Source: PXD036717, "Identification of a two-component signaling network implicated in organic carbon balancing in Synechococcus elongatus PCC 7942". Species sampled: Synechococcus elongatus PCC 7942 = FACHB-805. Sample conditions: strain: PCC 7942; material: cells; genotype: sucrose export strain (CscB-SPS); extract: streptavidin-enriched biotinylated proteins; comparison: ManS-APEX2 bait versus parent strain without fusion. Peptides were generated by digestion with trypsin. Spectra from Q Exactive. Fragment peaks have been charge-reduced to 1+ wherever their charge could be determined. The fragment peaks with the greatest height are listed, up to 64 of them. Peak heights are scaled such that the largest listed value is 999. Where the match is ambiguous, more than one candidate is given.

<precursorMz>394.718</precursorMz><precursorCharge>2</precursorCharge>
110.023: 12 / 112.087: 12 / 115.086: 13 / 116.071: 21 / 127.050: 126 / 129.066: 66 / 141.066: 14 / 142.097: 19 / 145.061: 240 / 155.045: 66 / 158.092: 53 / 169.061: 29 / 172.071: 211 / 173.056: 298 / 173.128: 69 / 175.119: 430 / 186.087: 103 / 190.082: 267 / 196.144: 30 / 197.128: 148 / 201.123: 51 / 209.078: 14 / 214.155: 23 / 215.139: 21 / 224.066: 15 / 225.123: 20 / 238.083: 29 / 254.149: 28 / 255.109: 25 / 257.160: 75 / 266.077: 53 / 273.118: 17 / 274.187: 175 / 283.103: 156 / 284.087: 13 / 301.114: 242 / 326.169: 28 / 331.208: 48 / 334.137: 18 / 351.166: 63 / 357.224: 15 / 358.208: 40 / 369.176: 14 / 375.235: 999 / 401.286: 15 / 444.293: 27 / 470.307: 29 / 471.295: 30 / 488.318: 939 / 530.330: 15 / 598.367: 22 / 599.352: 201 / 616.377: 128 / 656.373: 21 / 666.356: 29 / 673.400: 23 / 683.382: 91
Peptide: N[+0.9840]GQITVR
Est. probability: 99%
PTMs: deamidation on N1 | Calculated mass: 787.4188 Da | Explained intensity: 77% | Order not shown by the fragments: none
Ions assigned:
| m/z | ion |
|---|---|
| 112.087 | imm. R-NH3 |
| 145.061 | a2+ |
| 155.045 | b2-H2O+ |
| 158.092 | y1-NH3+ |
| 173.056 | b2+ |
| 173.128 | TV-CO internal |
| 175.119 | y1+ |
| 186.087 | GQ internal |
| 197.128 | IT-H2O internal |
| 201.123 | TV internal |
| 215.139 | IT internal |
| 257.160 | y2-NH3+ |
| 273.118 | a3+ |
| 274.187 | y2+ |
| 283.103 | b3-H2O+ |
| 284.087 | b3-NH3+ |
| 301.114 | b3+ |
| 357.224 | y3-H2O+ |
| 358.208 | y3-NH3+ |
| 375.235 | y3+ |
| 470.307 | y4-H2O+ |
| 471.295 | y4-NH3+ |
| 488.318 | y4+ |
| 598.367 | y5-H2O+ |
| 599.352 | y5-NH3+ |
| 616.377 | y5+ |
| 656.373 | y6-NH3+ |
| 673.400 | y6+ |